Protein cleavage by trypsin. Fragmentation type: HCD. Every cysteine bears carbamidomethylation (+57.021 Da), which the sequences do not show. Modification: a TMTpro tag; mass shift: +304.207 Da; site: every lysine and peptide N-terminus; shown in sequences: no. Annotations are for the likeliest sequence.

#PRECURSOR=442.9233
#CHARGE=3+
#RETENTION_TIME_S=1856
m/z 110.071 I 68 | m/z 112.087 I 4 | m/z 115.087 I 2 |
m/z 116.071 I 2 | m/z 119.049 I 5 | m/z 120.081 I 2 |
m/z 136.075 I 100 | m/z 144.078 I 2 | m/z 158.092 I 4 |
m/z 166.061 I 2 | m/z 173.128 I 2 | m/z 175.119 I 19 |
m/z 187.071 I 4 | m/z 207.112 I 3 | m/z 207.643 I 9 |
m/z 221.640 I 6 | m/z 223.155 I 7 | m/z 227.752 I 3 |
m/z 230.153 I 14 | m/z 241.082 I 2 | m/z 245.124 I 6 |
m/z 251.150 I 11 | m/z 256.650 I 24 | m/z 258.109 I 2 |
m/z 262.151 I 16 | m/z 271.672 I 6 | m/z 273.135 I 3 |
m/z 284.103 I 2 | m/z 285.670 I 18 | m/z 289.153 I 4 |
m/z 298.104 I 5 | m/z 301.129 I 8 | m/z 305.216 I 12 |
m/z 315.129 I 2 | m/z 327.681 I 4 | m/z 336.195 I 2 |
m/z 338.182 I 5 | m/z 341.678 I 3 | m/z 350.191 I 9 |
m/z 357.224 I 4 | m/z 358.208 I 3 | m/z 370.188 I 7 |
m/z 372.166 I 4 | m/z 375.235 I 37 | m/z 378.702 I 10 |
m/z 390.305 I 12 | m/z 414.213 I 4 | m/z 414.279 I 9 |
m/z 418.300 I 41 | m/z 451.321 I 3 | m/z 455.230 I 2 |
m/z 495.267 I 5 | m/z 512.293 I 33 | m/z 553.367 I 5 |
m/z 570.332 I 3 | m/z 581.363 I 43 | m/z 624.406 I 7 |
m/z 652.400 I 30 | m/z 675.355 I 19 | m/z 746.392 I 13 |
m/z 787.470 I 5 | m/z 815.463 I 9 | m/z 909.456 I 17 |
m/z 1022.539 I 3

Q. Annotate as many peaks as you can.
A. y1+ (175.119); y2+ (262.151); y3+ (375.235); y4+ (512.293); y4++ (256.650); y5+ (675.355); y5++ (338.182); y6+ (746.392); y7+ (909.456); y7++ (455.230); b1+ (418.300); b2+ (581.363); b3+ (652.400); b4+ (815.463); y1-NH3+ (158.092); y2-NH3+ (245.124); y3-H2O+ (357.224); y3-NH3+ (358.208); y4-NH3+ (495.267); a1+ (390.305); a2+ (553.367); a3+ (624.406); a4+ (787.470); int. HL-CO (223.155); int. HL (251.150); int. YH-CO (273.135); int. YH (301.129); int. AYH (372.166); int. YHL (414.213); imm H (110.071); imm R-NH3 (112.087); imm Y (136.075); cleaved tag (305.216)

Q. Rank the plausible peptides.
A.
1) LYAYHLSR (confidence 99%)

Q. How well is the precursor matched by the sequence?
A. By calculation the m/z is 442.9212, which means an error of +4.8 ppm.